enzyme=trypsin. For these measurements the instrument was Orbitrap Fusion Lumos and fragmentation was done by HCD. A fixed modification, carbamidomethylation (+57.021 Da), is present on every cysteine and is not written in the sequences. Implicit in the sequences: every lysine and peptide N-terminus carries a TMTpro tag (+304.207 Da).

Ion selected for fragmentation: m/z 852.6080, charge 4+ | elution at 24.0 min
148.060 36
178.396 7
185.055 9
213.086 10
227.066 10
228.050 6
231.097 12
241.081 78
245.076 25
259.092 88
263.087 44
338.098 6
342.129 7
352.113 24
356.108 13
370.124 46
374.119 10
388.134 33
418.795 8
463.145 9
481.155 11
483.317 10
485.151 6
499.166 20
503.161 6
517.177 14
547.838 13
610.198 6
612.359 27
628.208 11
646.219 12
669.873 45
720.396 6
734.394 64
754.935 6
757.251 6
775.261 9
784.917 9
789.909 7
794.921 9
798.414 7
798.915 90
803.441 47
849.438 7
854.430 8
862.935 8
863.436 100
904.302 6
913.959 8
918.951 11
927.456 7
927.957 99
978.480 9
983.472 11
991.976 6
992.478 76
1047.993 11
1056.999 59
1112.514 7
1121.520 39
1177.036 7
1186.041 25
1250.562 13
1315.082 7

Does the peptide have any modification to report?
None.

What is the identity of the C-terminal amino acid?
That is glutamate (E).

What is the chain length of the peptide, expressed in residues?
The peptide is 22 residues long.

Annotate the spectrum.
148.06: y1, 231.10: internal EE-CO, 241.08: internal EE-H2O, 245.08: y2-H2O, 259.09: internal EE, 263.09: y2, 370.12: internal EEE-H2O, 374.12: y3-H2O, 388.13: internal EEE, 418.80: b2++, 483.32: b3++, 503.16: y4-H2O, 517.18: internal EEEE, 547.84: b4++, 612.36: b5++, 669.87: b6++, 734.39: b7++, 789.91: b8-H2O++, 798.92: b8++, 854.43: b9-H2O++, 863.44: b9++, 918.95: b10-H2O++, 927.96: b10++, 983.47: b11-H2O++, 992.48: b11++, 1047.99: b12-H2O++, 1057.00: b12++, 1112.51: b13-H2O++, 1121.52: b13++, 1177.04: b14-H2O++, 1186.04: b14++, 1250.56: b15++, 1315.08: b16++

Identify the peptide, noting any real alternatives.
KVEEEDEEEEEEEEEEEEEEDE
Match confidence: 0.99

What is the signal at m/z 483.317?
Ion: b3++. m/z: 483.317. Corresponds to the first 3 residues (KVE), charge 2+.

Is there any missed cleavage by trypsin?
Missed after K1; count 1.

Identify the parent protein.
High mobility group protein B3 (HMGB3, O15347), residues 179 to 200.